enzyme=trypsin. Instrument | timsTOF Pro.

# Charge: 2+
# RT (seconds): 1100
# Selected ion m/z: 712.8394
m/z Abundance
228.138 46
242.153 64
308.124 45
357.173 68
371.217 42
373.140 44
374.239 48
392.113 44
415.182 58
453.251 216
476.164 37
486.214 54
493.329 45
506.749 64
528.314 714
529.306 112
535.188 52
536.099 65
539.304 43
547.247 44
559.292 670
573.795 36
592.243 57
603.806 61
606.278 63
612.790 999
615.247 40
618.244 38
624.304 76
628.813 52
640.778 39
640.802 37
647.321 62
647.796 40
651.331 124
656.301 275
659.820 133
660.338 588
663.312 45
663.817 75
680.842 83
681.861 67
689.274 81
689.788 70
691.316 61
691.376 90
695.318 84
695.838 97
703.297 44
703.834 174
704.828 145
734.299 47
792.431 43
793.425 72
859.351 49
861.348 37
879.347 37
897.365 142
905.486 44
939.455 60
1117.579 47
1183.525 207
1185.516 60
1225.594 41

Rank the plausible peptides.
IQDEM[Oxidation]TYPGQVK
Match confidence: 0.99

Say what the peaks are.
374.24 -> y3+, 528.31 -> y5+, 691.38 -> y6+, 792.43 -> y7+, 939.46 -> y8+, 1183.53 -> y10+, 656.30 -> y11++, 242.15 -> b2+, 357.17 -> b3+, 486.21 -> b4+, 734.30 -> b6+, 897.37 -> b7+, 647.80 -> y11-NH3++, 615.25 -> b5-H2O+, 879.35 -> b7-H2O+, 680.84 -> precursor-CH4SO++, 703.83 -> precursor-H2O++, 392.11 -> internal-DEM[Oxidation]

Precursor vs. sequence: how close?
The calculated m/z equals 712.8399; accordingly, the error equals -0.8 ppm.

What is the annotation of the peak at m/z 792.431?
The peak at m/z 792.431 belongs to y7+, i.e. the last 7 residues (TYPGQVK), charge 1+.

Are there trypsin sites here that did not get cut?
None were missed.

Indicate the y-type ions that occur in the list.
y3, y5, y6, y7, y8, y10 and y11.